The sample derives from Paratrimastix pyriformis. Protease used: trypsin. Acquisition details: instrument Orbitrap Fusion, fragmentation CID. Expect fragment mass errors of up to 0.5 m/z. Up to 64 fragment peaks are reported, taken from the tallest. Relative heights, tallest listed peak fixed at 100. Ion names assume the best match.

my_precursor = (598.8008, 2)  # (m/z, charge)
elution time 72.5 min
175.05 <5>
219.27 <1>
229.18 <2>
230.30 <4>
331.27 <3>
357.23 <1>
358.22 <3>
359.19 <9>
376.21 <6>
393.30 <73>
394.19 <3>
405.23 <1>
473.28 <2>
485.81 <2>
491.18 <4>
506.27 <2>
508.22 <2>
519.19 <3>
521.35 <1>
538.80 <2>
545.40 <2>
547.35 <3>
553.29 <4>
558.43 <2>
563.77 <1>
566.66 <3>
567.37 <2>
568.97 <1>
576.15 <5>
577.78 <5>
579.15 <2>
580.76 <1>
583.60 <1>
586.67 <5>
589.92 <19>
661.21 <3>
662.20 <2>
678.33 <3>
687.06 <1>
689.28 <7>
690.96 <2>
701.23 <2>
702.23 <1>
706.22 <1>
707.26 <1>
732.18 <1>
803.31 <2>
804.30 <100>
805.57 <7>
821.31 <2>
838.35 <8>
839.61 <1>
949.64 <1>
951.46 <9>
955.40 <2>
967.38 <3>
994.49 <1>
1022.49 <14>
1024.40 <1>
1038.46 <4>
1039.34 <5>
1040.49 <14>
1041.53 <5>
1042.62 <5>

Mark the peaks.
* 175.05 = y1
* 229.18 = y2-NH3
* 331.27 = a1
* 359.19 = b1
* 376.21 = y3-NH3
* 393.30 = y3
* 394.19 = y3 isotope
* 508.22 = y4
* 519.19 = b2
* 576.15 = b3
* 589.92 = precursor-H2O 2+
* 678.33 = y6
* 689.28 = b4
* 804.30 = b5
* 838.35 = y7
* 951.46 = b6
* 1022.49 = b7

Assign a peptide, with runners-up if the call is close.
[TMT6plex]-EC[Carbamidomethyl]GLDFAR
Confidence: 0.99